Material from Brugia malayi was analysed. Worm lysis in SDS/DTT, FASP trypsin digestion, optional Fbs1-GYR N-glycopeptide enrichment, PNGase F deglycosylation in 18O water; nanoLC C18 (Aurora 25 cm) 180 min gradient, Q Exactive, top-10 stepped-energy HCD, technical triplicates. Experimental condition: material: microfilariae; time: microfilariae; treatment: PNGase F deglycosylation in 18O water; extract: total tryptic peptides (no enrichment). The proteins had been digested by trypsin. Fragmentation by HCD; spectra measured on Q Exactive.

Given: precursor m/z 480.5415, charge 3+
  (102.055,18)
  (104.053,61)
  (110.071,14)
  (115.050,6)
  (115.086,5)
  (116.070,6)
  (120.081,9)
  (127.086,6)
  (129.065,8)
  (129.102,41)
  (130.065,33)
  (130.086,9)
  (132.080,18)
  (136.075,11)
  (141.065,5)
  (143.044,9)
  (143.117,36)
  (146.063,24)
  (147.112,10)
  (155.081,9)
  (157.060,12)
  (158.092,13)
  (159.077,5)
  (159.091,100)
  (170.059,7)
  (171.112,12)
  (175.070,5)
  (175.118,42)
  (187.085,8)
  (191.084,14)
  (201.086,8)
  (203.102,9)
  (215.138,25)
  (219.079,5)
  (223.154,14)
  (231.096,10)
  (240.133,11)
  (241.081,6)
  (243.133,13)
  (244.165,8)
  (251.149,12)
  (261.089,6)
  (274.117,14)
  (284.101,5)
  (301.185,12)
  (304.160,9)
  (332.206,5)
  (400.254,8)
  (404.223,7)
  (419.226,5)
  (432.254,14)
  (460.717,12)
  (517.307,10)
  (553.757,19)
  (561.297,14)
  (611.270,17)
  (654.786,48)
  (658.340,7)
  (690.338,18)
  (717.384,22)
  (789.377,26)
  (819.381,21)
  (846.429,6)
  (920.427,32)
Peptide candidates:
- MSDWTEEEKER (prob. 0.99)
Mods: none
Monoisotopic mass: 1438.6035 Da
Precursor mass error: -0.5 ppm
Backbone bonds with an ion: 10 of 10
Measured neutral mass: 1438.603 Da
What each peak is:
- y1, 175.118
- y2, 304.160
- y3, 432.254
- y4, 561.297
- y5, 690.338
- y6, 819.381
- y7, 920.427
- y7^2, 460.717
- y8^2, 553.757
- y9^2, 611.270
- y10^2, 654.786
- b2, 219.079
- y1-NH3, 158.092
- a2, 191.084
- internal TE-CO, 203.102
- internal TE, 231.096
- imm. E, 102.055
- imm. M, 104.053
- imm. W, 159.091